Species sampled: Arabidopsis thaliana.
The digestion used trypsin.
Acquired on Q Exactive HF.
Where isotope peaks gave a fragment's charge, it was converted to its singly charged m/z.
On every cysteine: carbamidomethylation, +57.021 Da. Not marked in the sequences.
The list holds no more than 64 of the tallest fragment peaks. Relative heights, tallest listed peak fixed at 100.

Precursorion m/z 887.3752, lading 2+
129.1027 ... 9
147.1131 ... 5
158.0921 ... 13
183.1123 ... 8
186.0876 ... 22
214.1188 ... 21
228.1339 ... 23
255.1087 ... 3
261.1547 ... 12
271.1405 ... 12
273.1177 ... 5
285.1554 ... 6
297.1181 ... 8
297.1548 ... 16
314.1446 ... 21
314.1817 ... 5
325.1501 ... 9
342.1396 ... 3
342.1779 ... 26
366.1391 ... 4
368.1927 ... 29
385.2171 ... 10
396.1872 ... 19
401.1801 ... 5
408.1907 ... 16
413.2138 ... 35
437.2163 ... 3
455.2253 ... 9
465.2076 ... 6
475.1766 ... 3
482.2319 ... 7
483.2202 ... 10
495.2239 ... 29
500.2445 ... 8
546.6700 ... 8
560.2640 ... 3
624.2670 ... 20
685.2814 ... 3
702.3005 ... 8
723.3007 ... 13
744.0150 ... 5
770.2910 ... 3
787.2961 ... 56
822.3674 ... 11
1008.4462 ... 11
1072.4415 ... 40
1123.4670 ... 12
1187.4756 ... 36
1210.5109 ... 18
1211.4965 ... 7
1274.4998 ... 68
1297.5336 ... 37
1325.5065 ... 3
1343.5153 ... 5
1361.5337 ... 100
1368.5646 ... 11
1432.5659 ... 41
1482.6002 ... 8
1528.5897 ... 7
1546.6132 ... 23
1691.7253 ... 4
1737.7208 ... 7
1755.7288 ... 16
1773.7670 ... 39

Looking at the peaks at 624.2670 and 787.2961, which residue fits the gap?
The step is 163.0291; methionine (M) with dioxidation has residue mass 163.0303 and matches it.

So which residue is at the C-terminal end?
It is lysine (K).

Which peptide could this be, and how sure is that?
1. AGVNASSDWVM[Dioxidation]ESM[Oxidation]NK [highly likely]

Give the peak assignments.
129.1027 y1-H2O; 147.1131 y1; 158.0921 int(NA-CO); 186.0876 int(NA); 214.1188 int(VN); 228.1339 b3; 255.1087 int(NAS-H2O); 261.1547 y2; 271.1405 int(GVN); 273.1177 int(NAS); 285.1554 int(VNA); 314.1817 a4; 325.1501 b4-NH3; 342.1779 b4; 385.2171 a5; 396.1872 b5-NH3; 401.1801 int(DWV); 408.1907 y3; 413.2138 b5; 482.2319 b6-H2O; 483.2202 b6-NH3; 495.2239 y4; 500.2445 b6; 560.2640 y5-CH4SO; 624.2670 y5; 685.2814 b8-NH3; 702.3005 b8; 723.3007 y6-CH4SO; 787.2961 y6; 822.3674 y7-CH4SO; 1008.4462 y8-CH4SO; 1072.4415 y8; 1123.4670 y9-CH4SO; 1187.4756 y9; 1210.5109 y10-CH4SO; 1274.4998 y10; 1297.5336 y11-CH4SO; 1343.5153 y11-H2O; 1361.5337 y11; 1368.5646 y12-CH4SO; 1432.5659 y12; 1528.5897 y13-H2O; 1546.6132 y13

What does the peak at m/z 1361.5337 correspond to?
The ion observed at m/z 1361.5337 is y11. It represents the last 11 residues (SSDWVMESMNK), charge 1+.